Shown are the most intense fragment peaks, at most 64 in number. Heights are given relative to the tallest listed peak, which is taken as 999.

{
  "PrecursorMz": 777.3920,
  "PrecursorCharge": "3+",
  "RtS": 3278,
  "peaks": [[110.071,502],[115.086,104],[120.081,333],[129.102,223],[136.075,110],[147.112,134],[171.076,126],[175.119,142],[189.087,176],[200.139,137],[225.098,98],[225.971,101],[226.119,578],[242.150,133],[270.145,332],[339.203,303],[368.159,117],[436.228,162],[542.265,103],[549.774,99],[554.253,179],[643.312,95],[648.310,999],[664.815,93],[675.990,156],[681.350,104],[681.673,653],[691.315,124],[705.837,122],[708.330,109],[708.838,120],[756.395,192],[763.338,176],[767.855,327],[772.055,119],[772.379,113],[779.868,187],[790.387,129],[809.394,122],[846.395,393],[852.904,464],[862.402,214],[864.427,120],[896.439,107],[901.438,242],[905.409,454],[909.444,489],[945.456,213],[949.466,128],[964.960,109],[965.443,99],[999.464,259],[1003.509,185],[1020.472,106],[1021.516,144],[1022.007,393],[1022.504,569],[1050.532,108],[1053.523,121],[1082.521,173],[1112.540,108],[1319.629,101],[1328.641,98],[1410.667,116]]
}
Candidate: STVPQIFFN[Deamidated]NVHVGGNDDLQK 50%; or STVPQIFFNN[Deamidated]VHVGGNDDLQK 35%
The site of the modification is ambiguous.
Neutral mass: 2329.154 Da
Ion assignments for the leading candidate: 648.310 = y12++, 681.673 = y18+++, 1022.504 = y18++ iso1, 110.071 = imm. H, 909.444 = y16++, 852.904 = y15++, 846.395 = y8, 1022.007 = y18++, 120.081 = imm. F, 270.145 = b3-H2O, 339.203 = internal PQI, 129.102 = y1-H2O, 945.456 = y9, 756.395 = b7-NH3, 189.087 = b2, 1082.521 = y10, 147.112 = y1, 171.076 = b2-H2O, 705.837 = y13++, 1410.667 = y13, 964.960 = y17-NH3++

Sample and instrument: This one is from Scophthalmus maximus. The sample: material: liver lipid droplets; time: 48 hours post-injection; treatment: PBS injection (control). Proteolysis was carried out with trypsin. The instrument in this experiment was Q Exactive HF; ions were fragmented by HCD.